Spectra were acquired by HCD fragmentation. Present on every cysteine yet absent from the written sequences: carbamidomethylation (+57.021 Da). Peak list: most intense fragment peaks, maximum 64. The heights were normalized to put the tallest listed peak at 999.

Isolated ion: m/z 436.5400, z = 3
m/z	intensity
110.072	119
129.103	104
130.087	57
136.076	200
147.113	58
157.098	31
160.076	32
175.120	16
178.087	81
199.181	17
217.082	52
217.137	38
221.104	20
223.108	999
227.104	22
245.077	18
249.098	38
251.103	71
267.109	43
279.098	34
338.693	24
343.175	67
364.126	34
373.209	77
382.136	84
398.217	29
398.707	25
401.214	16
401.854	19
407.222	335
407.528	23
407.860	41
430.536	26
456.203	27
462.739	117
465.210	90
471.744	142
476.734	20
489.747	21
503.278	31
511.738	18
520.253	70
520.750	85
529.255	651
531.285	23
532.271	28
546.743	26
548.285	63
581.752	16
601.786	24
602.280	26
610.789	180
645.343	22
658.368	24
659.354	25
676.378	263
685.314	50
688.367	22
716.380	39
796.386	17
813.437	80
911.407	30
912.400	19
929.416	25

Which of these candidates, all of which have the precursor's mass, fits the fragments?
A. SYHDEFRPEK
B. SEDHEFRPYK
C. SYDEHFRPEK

C
Looking at matched b and y ions, we get 7 for A, 4 for B and 10 for C.

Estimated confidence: confident, 99%
Peak labels: 110.072 (imm H), 129.103 (y1-H2O), 130.087 (y1-NH3), 136.076 (imm Y), 147.113 (y1), 217.082 (internal DE-CO), 223.108 (a2), 227.104 (internal PE), 245.077 (internal DE), 249.098 (internal EH-H2O), 251.103 (b2), 267.109 (internal EH), 279.098 (internal YD), 338.693 (y5++), 364.126 (internal DEH-H2O), 373.209 (y3), 382.136 (internal DEH), 398.217 (y6-H2O++), 398.707 (y6-NH3++), 407.222 (y6++), 407.528 (y9+++), 430.536 (precursor-H2O+++), 462.739 (y7-H2O++), 471.744 (y7++), 520.253 (y8-H2O++), 520.750 (y8-NH3++), 529.255 (y8++), 601.786 (y9-H2O++), 602.280 (y9-NH3++), 610.789 (y9++), 658.368 (y5-H2O), 659.354 (y5-NH3), 676.378 (y5), 813.437 (y6)